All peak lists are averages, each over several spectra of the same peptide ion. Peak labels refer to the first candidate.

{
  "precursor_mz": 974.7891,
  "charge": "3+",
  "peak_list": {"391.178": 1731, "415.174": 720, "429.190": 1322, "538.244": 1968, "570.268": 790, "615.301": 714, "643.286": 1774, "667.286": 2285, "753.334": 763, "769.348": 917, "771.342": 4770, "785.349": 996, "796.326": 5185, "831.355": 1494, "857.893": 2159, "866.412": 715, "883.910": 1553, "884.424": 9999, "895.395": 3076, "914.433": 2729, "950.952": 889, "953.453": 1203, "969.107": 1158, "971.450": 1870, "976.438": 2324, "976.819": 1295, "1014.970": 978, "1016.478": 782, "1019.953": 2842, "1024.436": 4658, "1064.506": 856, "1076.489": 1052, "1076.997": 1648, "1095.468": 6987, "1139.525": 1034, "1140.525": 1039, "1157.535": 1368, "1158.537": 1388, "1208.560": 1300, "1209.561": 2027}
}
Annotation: 391.178 = y3; 538.244 = y4; 667.286 = y5; 796.326 = y6; 895.395 = y7; 1024.436 = y8; 1095.468 = y9; 1208.560 = y10; 769.348 = y13^2; 976.438 = y16^2; 1019.953 = y17^2; 1076.489 = y18^2; 1140.525 = y20^2; 429.190 = b4; 643.286 = b6; 771.342 = b8; 884.424 = b9; 971.450 = b10; 1157.535 = b11; 753.334 = b8-18; 866.412 = b9-18; 953.453 = b10-18; 1139.525 = b11-18; 969.107 = parent-17^3; 415.174 = internal-EDAV; 1076.997 = y18^2 isotope; 1158.537 = b11 isotope
Candidates:
1) IEDAVDGAISWLDSNQLAEVEEFEDK (near certain, 99%)
Calculated mass: 2921.3454 Da
Protein match: Heat shock 70 kDa protein (HSP70, P11143)
Species: Zea mays

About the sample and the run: The sample material stems from Zea mays. Fragmented using CID.